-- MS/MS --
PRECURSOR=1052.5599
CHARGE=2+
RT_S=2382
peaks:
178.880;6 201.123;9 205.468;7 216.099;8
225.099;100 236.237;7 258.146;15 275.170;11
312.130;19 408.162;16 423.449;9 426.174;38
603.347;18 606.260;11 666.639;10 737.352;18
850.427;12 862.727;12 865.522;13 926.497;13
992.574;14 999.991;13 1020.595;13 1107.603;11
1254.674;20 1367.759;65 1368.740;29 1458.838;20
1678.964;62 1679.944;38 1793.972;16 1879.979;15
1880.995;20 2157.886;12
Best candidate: SHSNPTILFDYILSQIQK
How sure: 99%
Modifications: none
Chemical formula: C96H150N24O29
Monoisotopic mass: 2103.1001 Da
Precursor mass error: +2.5 ppm
Protein's organism: Homo sapiens
Residues the ladder does not order: S1-H2, P5-I7, Y11-L13, S14-I16, Q17-K18
Explained peaks: 275.17 (y2); 603.35 (y5); 992.57 (y8); 1107.60 (y9); 1254.67 (y10); 1367.76 (y11); 1678.96 (y14); 1879.98 (y16); 225.10 (b2); 312.13 (b3); 426.17 (b4); 737.35 (b7); 850.43 (b8); 258.15 (y2-NH3); 408.16 (b4-H2O); 606.26 (b6-H2O); 201.12 (internal-LS); 216.10 (internal-SQ); 1881.00 (y16 13C)

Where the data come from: This sample is of Homo sapiens origin. The sample: run type: fraction series; strain: Hep3B; material: cells; health: hepatocellular carcinoma; method: Q Exactive, data-dependent LC-MS/MS; fraction: fraction 21. Fragment ions were generated by HCD.